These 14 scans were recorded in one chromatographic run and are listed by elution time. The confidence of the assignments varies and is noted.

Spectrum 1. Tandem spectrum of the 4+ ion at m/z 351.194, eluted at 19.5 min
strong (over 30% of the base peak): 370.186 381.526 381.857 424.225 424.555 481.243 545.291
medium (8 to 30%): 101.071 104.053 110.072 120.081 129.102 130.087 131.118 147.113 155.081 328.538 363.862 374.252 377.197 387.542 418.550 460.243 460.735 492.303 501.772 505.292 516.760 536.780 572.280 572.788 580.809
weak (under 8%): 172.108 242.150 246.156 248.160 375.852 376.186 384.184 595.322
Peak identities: 147.113 = y1 +K | 374.252 = y3 +AR | 505.292 = y4 +M | 501.772 = y8++ | 545.291 = y9++ +S | 363.862 = y9+++ | 580.809 = y10++ +A | 387.542 = y10+++ | 242.150 = b2 +IQ | 129.102 = y1-H2O | 130.087 = y1-NH3 | 536.780 = y9-NH3++ | 101.071 = imm Q | 104.053 = imm M | 110.072 = imm H | 120.081 = imm F
Best candidate: IQASFRGHMARK (very strong, 99%)

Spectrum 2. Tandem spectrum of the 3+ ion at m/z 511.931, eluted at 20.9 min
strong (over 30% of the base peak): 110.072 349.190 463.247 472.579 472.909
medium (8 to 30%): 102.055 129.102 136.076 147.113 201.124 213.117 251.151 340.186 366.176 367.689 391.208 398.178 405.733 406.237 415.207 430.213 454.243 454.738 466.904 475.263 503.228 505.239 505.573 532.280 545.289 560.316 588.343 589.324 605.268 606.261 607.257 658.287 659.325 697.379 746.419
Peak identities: 147.113 = y1 +K | 475.263 = y4 +DGR | 588.343 = y5 +I | 746.419 = y7 +GT | 391.208 = b3 +RAY | 545.289 = b5 +PG | 659.325 = b6 +N | 129.102 = y1-H2O | 102.055 = imm E | 136.076 = imm Y
Best candidate: RAYPGNEGTIDGRK (strong, 90%)

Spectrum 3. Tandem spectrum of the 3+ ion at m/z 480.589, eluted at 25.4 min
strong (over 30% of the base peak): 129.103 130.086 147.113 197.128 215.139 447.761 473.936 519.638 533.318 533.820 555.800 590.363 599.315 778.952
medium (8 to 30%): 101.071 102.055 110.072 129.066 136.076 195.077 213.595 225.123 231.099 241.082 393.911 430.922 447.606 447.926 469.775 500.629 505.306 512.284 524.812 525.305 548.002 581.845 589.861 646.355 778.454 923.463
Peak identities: 147.113 = y1 +K | 447.761 = y8++ | 512.284 = y9++ +E | 555.800 = y10++ +S | 599.315 = y11++ +S | 129.103 = y1-H2O | 130.086 = y1-NH3 | 225.123 = b2-H2O | 102.055 = a1 | 215.139 = a2 | 101.071 = imm Q
Best candidate: ELSSEPRTPPAQK (strong, 90%)

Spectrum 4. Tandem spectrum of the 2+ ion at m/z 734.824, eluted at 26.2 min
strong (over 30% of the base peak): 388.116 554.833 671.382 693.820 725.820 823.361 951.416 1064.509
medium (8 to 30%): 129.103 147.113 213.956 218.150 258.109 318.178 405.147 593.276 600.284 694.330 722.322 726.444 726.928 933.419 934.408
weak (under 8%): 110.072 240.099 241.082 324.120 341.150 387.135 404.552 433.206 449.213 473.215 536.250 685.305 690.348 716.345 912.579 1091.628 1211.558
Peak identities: 147.113 = y1 +K | 218.150 = y2 +A | 449.213 = y4 +QC | 536.250 = y5 +S | 593.276 = y6 +G | 722.322 = y7 +E | 823.361 = y8 +T | 951.416 = y9 +Q | 1064.509 = y10 +L | 1211.558 = y11 +M(ox) | 258.109 = b2 +QE | 405.147 = b3 +M(ox) | 129.103 = y1-H2O | 933.419 = y9-H2O | 934.408 = y9-NH3 | 240.099 = b2-H2O | 241.082 = b2-NH3 | 387.135 = b3-H2O | 388.116 = b3-NH3 | 725.820 = precursor-H2O++
Best candidate: QEM(ox)LQTEGSQCAK (very strong, 99%)

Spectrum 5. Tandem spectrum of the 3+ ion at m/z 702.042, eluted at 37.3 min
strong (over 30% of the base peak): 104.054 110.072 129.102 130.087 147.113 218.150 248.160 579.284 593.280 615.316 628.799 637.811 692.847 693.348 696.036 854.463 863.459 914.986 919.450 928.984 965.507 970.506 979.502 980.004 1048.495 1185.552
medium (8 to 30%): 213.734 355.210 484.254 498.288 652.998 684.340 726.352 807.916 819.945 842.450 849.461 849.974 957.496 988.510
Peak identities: 147.113 = y1 +K | 248.160 = y2 +T | 819.945 = b17++ | 863.459 = b18++ +S | 928.984 = b19++ +M | 979.502 = b20++ +T | 129.102 = y1-H2O | 130.087 = y1-NH3 | 854.463 = b18-H2O++ | 970.506 = b20-H2O++ | 696.036 = precursor-H2O+++ | 104.054 = imm M | 110.072 = imm H | 980.004 = b20++ 13C
Best candidate: AASTARHLYLRGGAGVGSMTK (weak, 60%)

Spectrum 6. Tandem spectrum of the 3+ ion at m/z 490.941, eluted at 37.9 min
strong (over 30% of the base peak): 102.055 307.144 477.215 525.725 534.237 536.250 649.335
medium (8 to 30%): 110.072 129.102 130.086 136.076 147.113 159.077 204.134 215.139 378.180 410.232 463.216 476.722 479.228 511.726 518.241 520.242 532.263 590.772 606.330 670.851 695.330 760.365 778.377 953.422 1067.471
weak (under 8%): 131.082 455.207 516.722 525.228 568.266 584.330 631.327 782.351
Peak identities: 410.232 = y10+++ | 584.330 = b10++ | 606.330 = y10-NH3++ | 670.851 = y11-NH3++ | 215.139 = a2 | 102.055 = imm E
Best candidate: IEELARRVAEER (weak, 60%)
Probable co-eluting peptide: TGVHHYSGNNIELGTACGK (4+, m/z 490.24): 147.113 = y1 | 159.077 = b2 | 204.134 = y2 | 307.144 = y3 | 378.180 = y4 | 479.228 = y5 | 532.263 = b5 | 536.250 = y6 | 649.335 = y7 | 695.330 = b6 | 778.377 = y8 | 953.422 = b9 | 1067.471 = b10

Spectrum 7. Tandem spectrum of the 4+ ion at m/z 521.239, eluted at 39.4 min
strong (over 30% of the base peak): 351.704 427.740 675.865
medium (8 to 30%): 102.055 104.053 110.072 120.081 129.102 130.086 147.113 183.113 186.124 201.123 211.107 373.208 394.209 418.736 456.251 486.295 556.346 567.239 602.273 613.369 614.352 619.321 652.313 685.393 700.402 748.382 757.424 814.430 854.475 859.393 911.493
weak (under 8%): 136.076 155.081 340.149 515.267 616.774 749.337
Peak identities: 147.113 = y1 +K | 567.239 = y10++ | 616.774 = y11++ +V | 602.273 = b5 | 749.337 = b6 +F | 129.102 = y1-H2O | 130.086 = y1-NH3 | 102.055 = imm E | 104.053 = imm M | 110.072 = imm H | 120.081 = imm F
Best candidate: MREANFTVSSMHGDM(ox)PQK (weak, 45%) / MREANFTVSSM(ox)HGDMPQK (weak, 45%)
Too few site-determining ions to place the modification firmly.

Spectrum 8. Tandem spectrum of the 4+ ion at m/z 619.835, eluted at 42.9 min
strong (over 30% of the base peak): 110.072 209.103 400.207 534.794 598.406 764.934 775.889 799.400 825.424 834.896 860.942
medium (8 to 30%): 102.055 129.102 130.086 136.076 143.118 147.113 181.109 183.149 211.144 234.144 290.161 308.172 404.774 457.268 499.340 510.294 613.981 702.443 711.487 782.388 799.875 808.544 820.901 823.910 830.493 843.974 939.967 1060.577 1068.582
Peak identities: 147.113 = y1 +K | 499.340 = y4 +VRP | 598.406 = y5 +V | 711.487 = y6 +L | 808.544 = y7 +P | 404.774 = y7++ | 834.896 = b16++ | 939.967 = b18++ +PL | 129.102 = y1-H2O | 130.086 = y1-NH3 | 102.055 = imm E
Best candidate: KPQEEVAGGAERESEAPLVVRPK (weak, 60%)

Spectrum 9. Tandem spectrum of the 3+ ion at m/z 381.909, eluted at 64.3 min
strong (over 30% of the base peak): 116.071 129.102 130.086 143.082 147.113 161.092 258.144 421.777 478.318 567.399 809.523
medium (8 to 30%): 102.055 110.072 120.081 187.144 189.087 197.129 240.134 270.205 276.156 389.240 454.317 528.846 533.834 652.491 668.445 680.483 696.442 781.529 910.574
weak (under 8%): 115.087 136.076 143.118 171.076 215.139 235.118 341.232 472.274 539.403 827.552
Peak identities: 147.113 = y1 +K | 276.156 = y2 +E | 389.240 = y3 +L | 421.777 = y7++ | 478.318 = y8++ +L | 528.846 = y9++ +T | 189.087 = b2 +ST | 129.102 = y1-H2O | 130.086 = y1-NH3 | 258.144 = y2-H2O | 171.076 = b2-H2O | 161.092 = a2 | 187.144 = int TL-CO | 197.129 = int TL-H2O | 215.139 = int TL | 341.232 = int LAR | 454.317 = int LARL | 102.055 = imm E
Best candidate: STLARLILEK (very strong, 99%)

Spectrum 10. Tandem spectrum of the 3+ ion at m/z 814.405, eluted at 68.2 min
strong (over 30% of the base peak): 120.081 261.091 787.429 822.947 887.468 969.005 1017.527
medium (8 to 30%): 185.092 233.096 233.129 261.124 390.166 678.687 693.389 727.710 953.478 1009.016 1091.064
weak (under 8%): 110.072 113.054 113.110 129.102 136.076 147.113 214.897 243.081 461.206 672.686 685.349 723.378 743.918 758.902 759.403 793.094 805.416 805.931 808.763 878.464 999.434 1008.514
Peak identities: 147.113 = y1 +K | 693.389 = y13++ | 743.918 = y14++ +T | 787.429 = y15++ +S | 822.947 = y16++ +A | 887.468 = y17++ +E | 969.005 = y18++ +Y | 1017.527 = y19++ +P | 678.687 = y19+++ | 1091.064 = y20++ +F | 727.710 = y20+++ | 261.091 = b2 +EM | 129.102 = y1-H2O | 878.464 = y17-H2O++ | 1008.514 = y19-H2O++ | 1009.016 = y19-NH3++ | 243.081 = b2-H2O | 233.096 = a2 | 233.129 = int PY-CO | 261.124 = int PY | 390.166 = int PYE | 461.206 = int PYEA | 120.081 = imm F | 136.076 = imm Y
Best candidate: EMFPYEASTPTGISASCRRPIK (strong, 90%)

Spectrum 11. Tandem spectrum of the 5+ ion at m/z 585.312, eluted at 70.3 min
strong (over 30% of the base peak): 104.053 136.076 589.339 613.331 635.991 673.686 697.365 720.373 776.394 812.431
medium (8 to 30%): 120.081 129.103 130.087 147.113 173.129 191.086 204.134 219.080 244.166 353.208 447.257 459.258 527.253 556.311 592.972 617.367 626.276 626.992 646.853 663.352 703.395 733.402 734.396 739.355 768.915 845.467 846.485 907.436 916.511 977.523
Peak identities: 147.113 = y1 +K | 447.257 = y4 +AQT | 663.352 = y6 +CL | 720.373 = y7 +G | 592.972 = b17+++ | 635.991 = b18+++ +E | 673.686 = b19+++ +L | 697.365 = b20+++ +A | 129.103 = y1-H2O | 130.087 = y1-NH3
Best candidate: GRQAATSPSRLTVHEGQELALGCLAQTK (strong, 90%)

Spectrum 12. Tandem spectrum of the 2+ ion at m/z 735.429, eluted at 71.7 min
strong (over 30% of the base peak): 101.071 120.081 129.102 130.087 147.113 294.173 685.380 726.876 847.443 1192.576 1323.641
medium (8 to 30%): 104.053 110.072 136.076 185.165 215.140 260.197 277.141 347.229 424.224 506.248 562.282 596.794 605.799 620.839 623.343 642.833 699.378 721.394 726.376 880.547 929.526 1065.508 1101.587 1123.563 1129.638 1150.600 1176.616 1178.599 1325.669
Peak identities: 147.113 = y1 +K | 929.526 = y8 | 1129.638 = y10 +SI | 129.102 = y1-H2O | 130.087 = y1-NH3 | 620.839 = y11-NH3++ | 185.165 = a2 | 101.071 = imm Q | 110.072 = imm H | 120.081 = imm F
Best candidate: VLQSIANHVLFTK (strong, 90%)
Probable co-eluting peptide: HRPDLLDFESLK (2+, m/z 735.39): 260.197 = y2 | 347.229 = y3 | 506.248 = b4 | 623.343 = y5 | 847.443 = b7 | 1176.616 = y10

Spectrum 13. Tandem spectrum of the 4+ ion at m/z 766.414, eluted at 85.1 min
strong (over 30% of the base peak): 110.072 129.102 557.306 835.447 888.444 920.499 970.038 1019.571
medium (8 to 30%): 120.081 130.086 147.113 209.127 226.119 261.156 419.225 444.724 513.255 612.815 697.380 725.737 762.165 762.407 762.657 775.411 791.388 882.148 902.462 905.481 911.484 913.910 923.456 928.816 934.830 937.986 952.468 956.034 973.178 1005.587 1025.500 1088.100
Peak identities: 147.113 = y1 +K | 261.156 = y2 +N | 419.225 = y4 +SA | 791.388 = y8 | 888.444 = y9 +P | 444.724 = y9++ | 1025.500 = y10 +H | 513.255 = y10++ | 697.380 = y14++ | 557.306 = b10++ | 835.447 = b16++ | 920.499 = b18++ +LG | 970.038 = b19++ +V | 1019.571 = b20++ +V | 1088.100 = b21++ +H | 725.737 = b21+++ | 882.148 = b26+++ | 934.830 = b28+++ +SA | 129.102 = y1-H2O | 130.086 = y1-NH3 | 110.072 = imm H
Best candidate: LRDSLGRTVDLGLTGDLGVVHPSLGDSANK (strong, 90%)

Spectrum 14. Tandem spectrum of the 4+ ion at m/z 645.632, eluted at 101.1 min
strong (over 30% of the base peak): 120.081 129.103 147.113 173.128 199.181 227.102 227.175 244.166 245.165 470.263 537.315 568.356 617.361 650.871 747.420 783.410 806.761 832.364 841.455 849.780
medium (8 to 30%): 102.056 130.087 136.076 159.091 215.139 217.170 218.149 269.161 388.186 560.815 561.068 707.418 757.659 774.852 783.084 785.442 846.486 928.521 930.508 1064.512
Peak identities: 147.113 = y1 +K | 244.166 = y2 +P | 568.356 = y5 +PRA | 841.455 = y8 +GSE | 930.508 = y17++ | 747.420 = y21+++ | 560.815 = y21++++ | 617.361 = y23++++ +IL | 227.175 = b2 +LI | 129.103 = y1-H2O | 130.087 = y1-NH3 | 199.181 = a2 | 102.056 = imm E | 136.076 = imm Y | 561.068 = y21++++ 13C
Best candidate: LILPGLISSRIYVVDVGSEPRAPK (strong, 90%)

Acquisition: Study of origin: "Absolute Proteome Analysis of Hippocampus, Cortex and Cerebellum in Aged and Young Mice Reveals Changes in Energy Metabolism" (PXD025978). Organism of origin: Mus musculus. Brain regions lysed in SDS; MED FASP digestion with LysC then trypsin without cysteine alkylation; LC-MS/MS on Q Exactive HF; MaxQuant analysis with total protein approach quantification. Experimental condition: strain: C57BL/10J; extract: SDS lysate, MED FASP LysC and trypsin digest. The protease here was trypsin. Fragmentation: HCD; instrument: Q Exactive HF.